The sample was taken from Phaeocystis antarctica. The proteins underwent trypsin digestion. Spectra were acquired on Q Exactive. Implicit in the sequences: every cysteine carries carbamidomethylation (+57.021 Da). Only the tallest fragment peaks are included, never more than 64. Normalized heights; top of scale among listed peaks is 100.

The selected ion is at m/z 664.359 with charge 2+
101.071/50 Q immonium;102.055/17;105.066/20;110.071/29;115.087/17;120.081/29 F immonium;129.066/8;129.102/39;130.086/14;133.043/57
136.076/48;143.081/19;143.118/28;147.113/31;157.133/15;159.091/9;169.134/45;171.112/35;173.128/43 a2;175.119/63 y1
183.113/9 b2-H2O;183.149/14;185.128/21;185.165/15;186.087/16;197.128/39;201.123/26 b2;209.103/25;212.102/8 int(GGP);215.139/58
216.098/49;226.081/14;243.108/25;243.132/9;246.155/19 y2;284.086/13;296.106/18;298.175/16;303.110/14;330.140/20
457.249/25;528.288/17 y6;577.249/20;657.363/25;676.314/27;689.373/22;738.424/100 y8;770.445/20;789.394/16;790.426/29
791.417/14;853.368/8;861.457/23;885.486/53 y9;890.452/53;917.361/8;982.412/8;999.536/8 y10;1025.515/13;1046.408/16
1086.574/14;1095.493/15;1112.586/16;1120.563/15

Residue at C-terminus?
Arginine, written R.

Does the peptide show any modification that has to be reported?
No.

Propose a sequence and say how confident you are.
SLQNFPIGGPAAR
ID confidence: 99%

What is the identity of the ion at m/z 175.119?
The ion observed at m/z 175.119 is y1. It represents the last residue (R), charge 1+.

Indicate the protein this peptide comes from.
fumarate hydratase (PANT1444_LOCUS7463, A0A7S0HHY4), residues 56 to 68.